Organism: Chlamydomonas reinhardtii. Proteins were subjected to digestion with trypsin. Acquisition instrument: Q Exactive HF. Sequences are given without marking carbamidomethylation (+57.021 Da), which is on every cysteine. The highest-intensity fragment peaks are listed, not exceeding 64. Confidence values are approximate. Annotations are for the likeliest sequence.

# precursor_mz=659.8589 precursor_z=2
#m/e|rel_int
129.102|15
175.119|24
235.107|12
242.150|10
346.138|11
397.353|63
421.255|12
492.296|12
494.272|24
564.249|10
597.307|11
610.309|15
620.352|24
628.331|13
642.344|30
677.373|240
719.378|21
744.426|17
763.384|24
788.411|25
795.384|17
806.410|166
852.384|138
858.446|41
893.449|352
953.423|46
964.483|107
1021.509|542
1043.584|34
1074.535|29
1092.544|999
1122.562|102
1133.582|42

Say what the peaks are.
y1 +R (175.119); y3 +VF (421.255); y4 +A (492.296); y6 +GA (620.352); y7 +G (677.373); y8 +E (806.410); y9 +S (893.449); y10 +A (964.483); y11 +G (1021.509); y12 +A (1092.544); b7 (642.344); y8-H2O (788.411); y12-H2O (1074.535); int IAG (242.150)

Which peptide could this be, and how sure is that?
1) LIAGASEGGAAVFR, 0.99

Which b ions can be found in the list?
b7.